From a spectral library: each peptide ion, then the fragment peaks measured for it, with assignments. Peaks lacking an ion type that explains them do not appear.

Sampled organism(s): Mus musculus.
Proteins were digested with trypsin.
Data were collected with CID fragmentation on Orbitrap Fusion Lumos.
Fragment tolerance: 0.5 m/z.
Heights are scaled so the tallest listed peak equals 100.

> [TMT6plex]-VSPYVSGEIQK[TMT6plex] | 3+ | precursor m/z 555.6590
(309.22, 13)[y3++] (376.33, 70)[y1] (431.89, 11)[b6++]
(445.94, 10)[y6++] (451.32, 14)[b7-H2O++] (487.32, 7)[y2-NH3]
(504.34, 97)[y2] (505.23, 17)[y2 M+1] (524.96, 62)[b8++]
(549.62, 19)[precursor-H2O+++] (581.37, 100)[b9++] (617.32, 13)[y3]
(645.36, 11)[b10++] (658.23, 7)[b4-H2O] (676.37, 9)[b4]
(775.33, 29)[b5] (862.36, 11)[b6] (1048.52, 33)[b8]
(1049.67, 8)[b8 M+1]
Reliability: very high, 99%

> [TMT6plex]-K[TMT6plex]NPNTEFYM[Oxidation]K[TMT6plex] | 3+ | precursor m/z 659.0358
(456.87, 2)[b4++] (571.85, 7)[b6++] (637.73, 100)[y8++]
(645.36, 5)[b7++] (726.96, 3)[b8++]
Reliability: very high, 99%